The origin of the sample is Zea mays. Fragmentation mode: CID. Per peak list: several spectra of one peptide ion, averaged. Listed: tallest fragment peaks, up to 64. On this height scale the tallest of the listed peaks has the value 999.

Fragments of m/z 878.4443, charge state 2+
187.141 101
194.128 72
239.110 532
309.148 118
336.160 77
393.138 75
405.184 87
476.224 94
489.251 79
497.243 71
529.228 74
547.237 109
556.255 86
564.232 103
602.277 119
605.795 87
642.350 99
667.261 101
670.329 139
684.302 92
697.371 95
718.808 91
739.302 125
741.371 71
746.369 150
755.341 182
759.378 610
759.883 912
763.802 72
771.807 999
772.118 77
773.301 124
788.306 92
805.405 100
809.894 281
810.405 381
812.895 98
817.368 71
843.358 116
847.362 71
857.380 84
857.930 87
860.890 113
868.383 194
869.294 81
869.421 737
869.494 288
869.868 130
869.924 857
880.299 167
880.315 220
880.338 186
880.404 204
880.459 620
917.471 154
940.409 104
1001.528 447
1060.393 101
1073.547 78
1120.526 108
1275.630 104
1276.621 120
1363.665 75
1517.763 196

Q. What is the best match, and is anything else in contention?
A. HTPGYQAPVYIEQPR
Conf.: 0.99
Other contenders: n/a

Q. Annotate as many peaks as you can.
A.
y5 642.35
y6 805.41
y8 1001.53
y11 1363.67
y13 1517.76
y13++ 759.38
y14++ 809.89
b2 239.11
b3 336.16
b5 556.26
b6 684.30
b7 755.34
b9++ 476.22
b6-NH3 667.26
b11-NH3++ 605.80
b12-NH3++ 670.33
prec-H2O++ 869.42
prec-NH3++ 869.92
y13++ isotope 759.88
y14++ isotope 810.41

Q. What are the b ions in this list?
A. b2, b3, b5, b6, b7 and b9.

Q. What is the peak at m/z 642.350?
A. m/z 642.350 is identified as y5, representing the last 5 residues (IEQPR), charge 1+.

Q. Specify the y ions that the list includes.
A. y5, y6, y8, y11, y13 and y14.